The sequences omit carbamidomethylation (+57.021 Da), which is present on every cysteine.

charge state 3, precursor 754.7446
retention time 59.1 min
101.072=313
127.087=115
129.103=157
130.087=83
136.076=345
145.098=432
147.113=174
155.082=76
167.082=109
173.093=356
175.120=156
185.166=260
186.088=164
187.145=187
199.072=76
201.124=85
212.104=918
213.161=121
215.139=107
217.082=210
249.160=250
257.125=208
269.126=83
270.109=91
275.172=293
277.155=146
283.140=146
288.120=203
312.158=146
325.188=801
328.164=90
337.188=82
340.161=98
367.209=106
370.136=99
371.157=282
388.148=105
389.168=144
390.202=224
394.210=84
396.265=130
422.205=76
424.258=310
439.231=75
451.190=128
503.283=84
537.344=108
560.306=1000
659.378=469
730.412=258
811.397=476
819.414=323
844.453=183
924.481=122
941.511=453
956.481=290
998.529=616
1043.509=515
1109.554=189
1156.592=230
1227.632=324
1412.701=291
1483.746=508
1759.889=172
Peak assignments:
- y1, 147.113
- y3, 275.172
- y4, 390.202
- y5, 503.283
- y6, 560.306
- y7, 659.378
- y8, 730.412
- y9, 844.453
- y10, 941.511
- y11, 998.529
- b2, 213.161
- b4, 424.258
- b5, 537.344
- y1-H2O, 129.103
- y1-NH3, 130.087
- y2-NH3, 201.124
- y10-NH3, 924.481
- y12-NH3, 1109.554
- a2, 185.166
- a4, 396.265
- int GPN, 269.126
- int QGP, 283.140
- int LPN, 325.188
- int GPNA, 340.161
- int PNAVG, 439.231
- imm(Q), 101.072
Top candidate: VLPNLVGGSADLQGPNAVGIDGAK (secure, 99%)
Modified residues: none
Formula: C98H164N28O33
Bond coverage: 13 of 23
Protein: Transketolase (tkt, A0A0B7GWP7)
Measured neutral mass: 2261.212 Da
Order taken from the database: V1-L2, P3-N4, V6-Q13, G22-A23
Likely co-fragmented peptide: TADTIYIAGQALSHCVANTVR, 3+, precursor 754.39. Ions: b2 173.093, y1 175.120, b3 288.120, b4 389.168, y7 819.414, y8 956.481, y9 1043.509, y10 1156.592, y11 1227.632, y14 1483.746, y16 1759.889

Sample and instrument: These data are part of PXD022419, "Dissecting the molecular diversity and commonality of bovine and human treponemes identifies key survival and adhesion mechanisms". The sample: material: cell pellet. Protein cleavage by trypsin. Run on Q Exactive.